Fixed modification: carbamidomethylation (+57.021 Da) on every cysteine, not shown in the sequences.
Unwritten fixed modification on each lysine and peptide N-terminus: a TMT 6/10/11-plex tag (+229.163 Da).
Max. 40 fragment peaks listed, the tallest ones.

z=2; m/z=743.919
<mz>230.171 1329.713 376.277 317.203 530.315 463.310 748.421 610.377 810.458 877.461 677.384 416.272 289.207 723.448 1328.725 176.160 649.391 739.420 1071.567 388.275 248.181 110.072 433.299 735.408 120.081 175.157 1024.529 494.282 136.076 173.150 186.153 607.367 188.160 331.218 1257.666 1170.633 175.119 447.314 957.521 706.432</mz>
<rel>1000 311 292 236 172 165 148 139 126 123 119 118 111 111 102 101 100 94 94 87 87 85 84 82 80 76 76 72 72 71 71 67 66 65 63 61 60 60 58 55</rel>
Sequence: SVNFAEFSK (near certain, 99%)
Modifications: only the fixed ones
Share of listed intensity explained: 67%
Bonds covered: 8 of 8
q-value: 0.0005
Fragment ions:
- immonium F, 120.08
- cleaved tag, 230.17
- a1+, 289.21
- b1+, 317.20
- y1+, 376.28
- a2+, 388.28
- b2+, 416.27
- y2+, 463.31
- b3+, 530.32
- y3+, 610.38
- a4+, 649.39
- b4+, 677.38
- precursor-NH3++, 735.41
- y4+, 739.42
- b5+, 748.42
- y5+, 810.46
- b6+, 877.46
- y6+, 957.52
- b7+, 1024.53
- y7+, 1071.57
- y8+, 1170.63

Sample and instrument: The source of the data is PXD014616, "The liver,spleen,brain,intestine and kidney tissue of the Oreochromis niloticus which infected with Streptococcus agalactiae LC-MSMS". Species sampled: Oreochromis niloticus niloticus. Sample details: fraction: 5. Protease: trypsin. Which instrument and fragmentation? Q Exactive and HCD.